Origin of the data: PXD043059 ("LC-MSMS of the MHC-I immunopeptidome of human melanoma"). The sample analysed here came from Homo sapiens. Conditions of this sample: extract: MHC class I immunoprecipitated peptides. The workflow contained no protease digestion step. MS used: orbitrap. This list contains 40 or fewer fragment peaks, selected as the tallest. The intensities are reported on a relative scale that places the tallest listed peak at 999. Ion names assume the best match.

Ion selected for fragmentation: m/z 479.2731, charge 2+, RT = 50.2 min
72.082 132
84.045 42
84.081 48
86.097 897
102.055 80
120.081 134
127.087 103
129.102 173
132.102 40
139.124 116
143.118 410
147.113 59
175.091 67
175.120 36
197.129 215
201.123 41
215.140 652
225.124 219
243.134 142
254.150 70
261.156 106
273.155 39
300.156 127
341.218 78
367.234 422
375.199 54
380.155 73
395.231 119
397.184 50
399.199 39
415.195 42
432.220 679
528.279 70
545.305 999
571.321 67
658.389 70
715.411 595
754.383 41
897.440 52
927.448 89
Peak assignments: 545.305 is y5; 86.097 is immonium L/I; 432.220 is y4; 215.140 is a2; 715.411 is y7; 225.124 is b2-H2O; 129.102 is y1-H2O; 243.134 is b2; 300.156 is b3; 395.231 is b4-H2O; 261.156 is y2; 102.055 is a1; 341.218 is GIIG internal; 658.389 is y6; 528.279 is y5-NH3; 147.113 is y1; 375.199 is y3; 84.081 is immonium K-NH3; 415.195 is y4-NH3; 84.045 is immonium E-H2O; 399.199 is IGNN internal; 273.155 is y5++
Leading candidate: ELGIIGNNK (prob. 0.99)
Mods: none
Molecular formula: C41H72N12O14
Matched intensity: 71%
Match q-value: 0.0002
Source protein: Sodium/potassium/calcium exchanger 5 (SLC24A5, Q71RS6)
Residues: 486-494